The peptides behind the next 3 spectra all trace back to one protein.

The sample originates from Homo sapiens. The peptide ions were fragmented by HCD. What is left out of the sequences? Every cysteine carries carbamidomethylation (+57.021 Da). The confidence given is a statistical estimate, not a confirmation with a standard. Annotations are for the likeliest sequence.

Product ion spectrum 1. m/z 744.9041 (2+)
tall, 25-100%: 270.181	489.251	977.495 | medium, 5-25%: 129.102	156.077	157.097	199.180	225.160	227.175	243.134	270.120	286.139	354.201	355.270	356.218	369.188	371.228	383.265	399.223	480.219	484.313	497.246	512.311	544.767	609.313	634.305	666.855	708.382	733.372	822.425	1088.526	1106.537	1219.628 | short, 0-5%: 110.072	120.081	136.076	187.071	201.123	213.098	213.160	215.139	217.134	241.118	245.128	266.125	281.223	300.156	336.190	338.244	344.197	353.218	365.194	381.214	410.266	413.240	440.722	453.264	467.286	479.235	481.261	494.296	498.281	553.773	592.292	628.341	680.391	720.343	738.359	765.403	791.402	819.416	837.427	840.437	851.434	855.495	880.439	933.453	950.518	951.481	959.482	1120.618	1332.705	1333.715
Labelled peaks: 977.495 = y9; 270.181 = b3; 489.251 = y9^2; 634.305 = y6; 1106.537 = y10; 1088.526 = y10-H2O; 383.265 = b4; 544.767 = y10-H2O^2; 1219.628 = y11; 708.382 = int(PFVHQV); 484.313 = a5; 156.077 = y1; 227.175 = int(LL); 157.097 = b2; 609.313 = int(PFVHQ); 270.120 = y3; 199.180 = int(LL-CO); 666.855 = y12^2; 355.270 = a4; 733.372 = y7; 129.102 = a2; 243.134 = int(LE); 480.219 = y5-NH3; 512.311 = b5; 497.246 = y5; 356.218 = int(LLE); 369.188 = y4; 880.439 = y8; 1333.715 = b13; 110.072 = imm(H); 213.098 = y2; 365.194 = int(VHQ); 266.125 = int(HQ); 245.128 = int(PF); 553.773 = y10^2; 1120.618 = b10; 494.296 = b5-H2O; 215.139 = int(LE-CO); 1332.705 = y12; 344.197 = int(PFV); 217.134 = int(PF-CO); 440.722 = y8^2; 120.081 = imm(F); 855.495 = b8; 213.160 = int(VL)
Rank 1: GVLLEPFVHQVGGH
Confidence: 0.99
Alternative assignments: nothing close

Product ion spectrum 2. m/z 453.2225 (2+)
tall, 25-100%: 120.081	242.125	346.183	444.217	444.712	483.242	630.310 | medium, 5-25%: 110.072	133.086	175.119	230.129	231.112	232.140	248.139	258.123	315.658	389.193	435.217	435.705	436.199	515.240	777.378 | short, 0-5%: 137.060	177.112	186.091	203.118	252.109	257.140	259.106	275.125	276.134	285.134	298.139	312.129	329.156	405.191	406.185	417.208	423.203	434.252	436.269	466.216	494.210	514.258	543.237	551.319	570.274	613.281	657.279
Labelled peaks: 444.712 = p-NH3^2; 444.217 = p-H2O^2; 630.310 = y5; 483.242 = y4; 346.183 = y3; 120.081 = imm(F); 242.125 = y4^2; 315.658 = y5^2; 248.139 = a2; 258.123 = b2-H2O; 110.072 = imm(H); 232.140 = y2; 777.378 = y6; 389.193 = y6^2; 175.119 = y1; 543.237 = b4-NH3; 329.156 = y3-NH3; 276.134 = b2; 285.134 = int(FH); 423.203 = b3; 657.279 = b5-NH3; 613.281 = y5-NH3; 466.216 = y4-NH3; 257.140 = int(FH-CO); 405.191 = b3-H2O; 259.106 = b2-NH3; 252.109 = int(HN)
Rank 1: QFFHNGR
Confidence: 0.99
Alternative assignments: nothing close

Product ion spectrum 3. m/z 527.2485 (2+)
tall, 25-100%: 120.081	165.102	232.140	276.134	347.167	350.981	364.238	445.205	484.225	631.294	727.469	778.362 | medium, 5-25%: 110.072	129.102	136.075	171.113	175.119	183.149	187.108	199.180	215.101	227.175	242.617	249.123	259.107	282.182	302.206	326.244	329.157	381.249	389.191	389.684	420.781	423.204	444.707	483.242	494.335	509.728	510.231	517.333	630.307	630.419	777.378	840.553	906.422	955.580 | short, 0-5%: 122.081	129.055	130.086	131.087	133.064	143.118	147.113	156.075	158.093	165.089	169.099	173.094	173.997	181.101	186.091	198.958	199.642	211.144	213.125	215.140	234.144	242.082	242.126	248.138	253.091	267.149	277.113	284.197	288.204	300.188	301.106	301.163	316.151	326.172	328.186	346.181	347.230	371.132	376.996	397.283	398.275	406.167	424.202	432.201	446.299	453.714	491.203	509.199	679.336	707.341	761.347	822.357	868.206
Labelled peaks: 778.362 = y6; 120.081 = imm(F); 276.134 = b2; 232.140 = y2; 347.167 = y3; 631.294 = y5; 484.225 = y4; 445.205 = y7-NH3^2; 389.684 = y6^2; 259.107 = b2-NH3; 423.204 = b3; 242.617 = y4^2; 175.119 = y1; 329.157 = y3-H2O; 110.072 = imm(H); 906.422 = y7; 316.151 = y5^2; 822.357 = b6; 248.138 = a2; 432.201 = int(FFH); 453.714 = y7^2; 253.091 = int(HN[Deamidated]); 158.093 = y1-NH3
Rank 1: FQFFHN[Deamidated]GR
Confidence: 0.99
Alternative assignments: nothing close

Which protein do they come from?
Inositol hexakisphosphate kinase 2 (IP6K2, Q9UHH9).

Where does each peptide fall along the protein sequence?
GVLLEPFVHQVGGH (16-29), FQFFHNGR (290-297), QFFHNGR (291-297).

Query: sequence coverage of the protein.
5% coverage, from 22 of 426 residues.